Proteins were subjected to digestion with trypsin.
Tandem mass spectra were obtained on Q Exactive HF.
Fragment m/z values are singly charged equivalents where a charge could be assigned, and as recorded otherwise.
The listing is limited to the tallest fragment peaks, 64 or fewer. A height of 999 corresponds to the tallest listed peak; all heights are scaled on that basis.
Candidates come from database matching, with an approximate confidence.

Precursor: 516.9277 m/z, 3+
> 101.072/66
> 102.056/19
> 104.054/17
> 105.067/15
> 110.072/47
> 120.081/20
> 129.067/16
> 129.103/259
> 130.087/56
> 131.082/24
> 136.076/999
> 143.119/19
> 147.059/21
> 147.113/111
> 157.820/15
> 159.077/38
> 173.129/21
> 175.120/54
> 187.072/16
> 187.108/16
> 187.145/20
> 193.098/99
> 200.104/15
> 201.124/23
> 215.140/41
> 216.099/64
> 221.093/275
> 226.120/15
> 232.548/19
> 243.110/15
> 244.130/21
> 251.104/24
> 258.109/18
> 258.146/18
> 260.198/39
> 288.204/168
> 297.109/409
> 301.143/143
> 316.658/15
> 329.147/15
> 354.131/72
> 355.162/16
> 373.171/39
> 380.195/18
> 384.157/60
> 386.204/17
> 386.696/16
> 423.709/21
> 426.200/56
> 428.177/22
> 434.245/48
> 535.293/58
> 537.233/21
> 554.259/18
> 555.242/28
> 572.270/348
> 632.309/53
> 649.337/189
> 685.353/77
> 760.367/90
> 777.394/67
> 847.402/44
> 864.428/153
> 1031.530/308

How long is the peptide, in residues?
13 amino acid residues.

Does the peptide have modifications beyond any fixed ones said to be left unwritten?
Reportable modification: yes; propionamide on C11.

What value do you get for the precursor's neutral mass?
By the relation M = (m/z − 1.00728) × 3, M is 1547.761 Da.

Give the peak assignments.
147.113	y1
260.198	y2
434.245	y3
535.293	y4
649.337	y5
777.394	y6
864.428	y7
244.130	b2
572.270	b5
685.353	b6
386.696	b7(2+)
129.103	y1-18
130.087	y1-17
632.309	y5-17
316.658	y5-17(2+)
760.367	y6-17
380.195	y6-18(2+)
847.402	y7-17
423.709	y7-18(2+)
226.120	b2-18
426.200	b4-17
554.259	b5-18
555.242	b5-17
329.147	internal-AQE
101.072	Imm-Q
102.056	Imm-E

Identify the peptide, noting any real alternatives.
KDAQELSQNTC(pam)IK - probable

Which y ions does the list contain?
y1, y2, y3, y4, y5, y6 and y7.

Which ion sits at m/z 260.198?
Ion: y2. m/z: 260.198. Corresponds to the last 2 residues (IK), charge 1+.

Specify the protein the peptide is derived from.
Nucleolar RNA helicase 2 (Ddx21, Q9JIK5), residues 521 to 533.

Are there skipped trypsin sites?
1; cleavage was missed after K1.